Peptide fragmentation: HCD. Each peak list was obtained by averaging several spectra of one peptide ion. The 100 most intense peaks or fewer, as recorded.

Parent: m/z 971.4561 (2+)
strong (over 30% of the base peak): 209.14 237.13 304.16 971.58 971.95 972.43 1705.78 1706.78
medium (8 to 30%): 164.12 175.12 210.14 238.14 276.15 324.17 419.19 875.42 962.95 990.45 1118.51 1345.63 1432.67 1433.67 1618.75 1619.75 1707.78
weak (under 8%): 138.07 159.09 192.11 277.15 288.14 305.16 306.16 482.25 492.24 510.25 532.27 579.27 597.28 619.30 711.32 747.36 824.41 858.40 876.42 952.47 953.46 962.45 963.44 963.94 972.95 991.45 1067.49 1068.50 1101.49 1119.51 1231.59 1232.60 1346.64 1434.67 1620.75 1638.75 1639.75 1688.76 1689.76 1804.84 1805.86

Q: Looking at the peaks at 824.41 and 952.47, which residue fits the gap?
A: The step is 128.06; glutamine (Q) has residue mass 128.06 and matches it.

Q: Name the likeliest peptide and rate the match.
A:
  HVSWSNLQDQQSIDER, probability 0.99

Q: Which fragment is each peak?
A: W immonium = 159.09, y1 = 175.12, a2 = 209.14, a2+i = 210.14, b2 = 237.13, b2+i = 238.14, y2 = 304.16, y2+i = 305.16, b3-H2O = 306.16, b3 = 324.17, y3 = 419.19, a4 = 482.25, b4-H2O = 492.24, b4 = 510.25, y4 = 532.27, b5-H2O = 579.27, b5 = 597.28, y5 = 619.30, b6 = 711.32, y6 = 747.36, b7 = 824.41, y7-NH3 = 858.40, y7 = 875.42, y7+i = 876.42, b8 = 952.47, prec-H2O^2 = 962.45, prec-NH3^2 = 962.95, prec-NH3^2+i = 963.44, prec-NH3^2+2i = 963.94, y8 = 990.45, y8+i = 991.45, b9 = 1067.49, b9+i = 1068.50, y9-NH3 = 1101.49, y9 = 1118.51, y9+i = 1119.51, y10 = 1231.59, y10+i = 1232.60, y11 = 1345.63, y11+i = 1346.64, y12 = 1432.67, y12+i = 1433.67, y12+2i = 1434.67, y13 = 1618.75, y13+i = 1619.75, y13+2i = 1620.75, b14 = 1638.75, b14+i = 1639.75, y14-NH3 = 1688.76, y14-NH3+i = 1689.76, y14 = 1705.78, y14+i = 1706.78, y14+2i = 1707.78, y15 = 1804.84, y15+i = 1805.86

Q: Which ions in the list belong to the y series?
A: y1, y2, y3, y4, y5, y6, y7, y8, y9, y10, y11, y12, y13, y14 and y15.